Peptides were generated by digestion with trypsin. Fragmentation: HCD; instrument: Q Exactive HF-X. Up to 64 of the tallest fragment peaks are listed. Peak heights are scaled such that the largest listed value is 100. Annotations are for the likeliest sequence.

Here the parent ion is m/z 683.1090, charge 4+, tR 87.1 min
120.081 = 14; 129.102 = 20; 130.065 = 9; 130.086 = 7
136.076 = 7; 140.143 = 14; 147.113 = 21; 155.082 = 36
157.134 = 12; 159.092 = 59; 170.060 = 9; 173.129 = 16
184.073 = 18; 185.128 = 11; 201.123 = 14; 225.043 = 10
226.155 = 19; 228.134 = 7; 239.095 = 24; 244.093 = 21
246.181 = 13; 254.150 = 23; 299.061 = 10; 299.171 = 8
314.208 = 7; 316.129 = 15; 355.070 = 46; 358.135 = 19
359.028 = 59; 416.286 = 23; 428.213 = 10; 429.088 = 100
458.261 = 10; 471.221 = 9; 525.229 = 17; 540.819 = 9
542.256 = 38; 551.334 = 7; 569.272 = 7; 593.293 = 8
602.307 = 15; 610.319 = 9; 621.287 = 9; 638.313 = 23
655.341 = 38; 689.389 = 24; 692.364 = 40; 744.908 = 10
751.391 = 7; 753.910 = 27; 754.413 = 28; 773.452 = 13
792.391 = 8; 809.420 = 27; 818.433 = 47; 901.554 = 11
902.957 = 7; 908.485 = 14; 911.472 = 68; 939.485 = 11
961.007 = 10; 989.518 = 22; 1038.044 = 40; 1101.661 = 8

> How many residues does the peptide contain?
Residues: 23.

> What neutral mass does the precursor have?
From (m/z − 1.00728) × 4 we get 2728.407 Da.

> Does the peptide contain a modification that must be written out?
Yep: a diglycine remnant of ubiquitin on K18.

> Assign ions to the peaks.
imm. F = 120.08, y1-H2O = 129.10, y1-NH3 = 130.09, y1 = 147.11, PG internal = 155.08, a2 = 157.13, imm. W = 159.09, SL-CO internal = 173.13, b2 = 185.13, SL internal = 201.12, NI internal = 228.13, NE internal = 244.09, y2 = 246.18, PGV internal = 254.15, b3 = 299.17, WE internal = 316.13, NEN internal = 358.14, y4 = 416.29, b4 = 428.21, ESLK internal = 458.26, NENI internal = 471.22, b5-NH3 = 525.23, b5 = 542.26, y9(2+) = 551.33, PGVWE internal = 569.27, b6-NH3 = 638.31, b6 = 655.34, y11(2+) = 689.39, y17(3+) = 692.36, y12-H2O(2+) = 744.91, y12(2+) = 753.91, y12(2+) iso1 = 754.41, y6 = 773.45, b8-NH3 = 792.39, b8 = 809.42, y13(2+) = 818.43, y7 = 901.55, y14-NH3(2+) = 902.96, b9 = 908.49, y14(2+) = 911.47, y15(2+) = 961.01, y16(2+) = 989.52, y17(2+) = 1038.04, y9 = 1101.66

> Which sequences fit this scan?
LANENIPGVWEEFESLKK[GG]DGLVK (0.95)

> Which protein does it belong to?
Aldo/keto reductase family proteins (A0A0F7SX22), residues 116 to 138.